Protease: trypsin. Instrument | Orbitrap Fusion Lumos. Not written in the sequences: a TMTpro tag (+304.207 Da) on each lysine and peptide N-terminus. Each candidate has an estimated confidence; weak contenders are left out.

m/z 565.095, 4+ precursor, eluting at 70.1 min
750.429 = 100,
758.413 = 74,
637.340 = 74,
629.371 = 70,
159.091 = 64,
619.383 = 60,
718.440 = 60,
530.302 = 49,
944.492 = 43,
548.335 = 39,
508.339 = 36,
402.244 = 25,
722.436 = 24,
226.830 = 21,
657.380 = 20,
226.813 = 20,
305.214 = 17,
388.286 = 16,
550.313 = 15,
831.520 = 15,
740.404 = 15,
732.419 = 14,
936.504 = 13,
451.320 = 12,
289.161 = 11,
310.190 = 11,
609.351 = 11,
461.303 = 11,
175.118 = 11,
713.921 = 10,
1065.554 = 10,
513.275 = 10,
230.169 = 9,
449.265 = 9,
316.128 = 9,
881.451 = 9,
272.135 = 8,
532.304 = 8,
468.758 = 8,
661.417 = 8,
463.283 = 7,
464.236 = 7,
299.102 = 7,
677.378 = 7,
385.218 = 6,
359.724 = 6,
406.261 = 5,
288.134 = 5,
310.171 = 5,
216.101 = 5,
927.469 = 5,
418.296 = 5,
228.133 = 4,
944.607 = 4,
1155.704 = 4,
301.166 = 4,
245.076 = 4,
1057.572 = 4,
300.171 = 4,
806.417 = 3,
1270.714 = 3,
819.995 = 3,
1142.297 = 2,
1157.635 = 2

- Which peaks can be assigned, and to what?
  y1 +K at 451.320, y2 +G at 508.339, y5 +DEE at 881.451, y6 2+ +K at 657.380, y7 2+ +I at 713.921, y9 2+ +VL at 819.995, b2 +GS at 449.265, b3 +V at 548.335, b5 +AV at 718.440, b6 +L at 831.520, b7 +I at 944.607, y3-H2O 2+ at 310.190, int IKD at 661.417, int KDE at 677.378, int KDEE at 806.417, whole tag at 305.214

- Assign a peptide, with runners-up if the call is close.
  GSVAVLIKDEEGK, 99%

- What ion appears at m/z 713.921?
  The peak at m/z 713.921 comes from y7 2+, that is, the last 7 residues (IKDEEGK), charge 2+.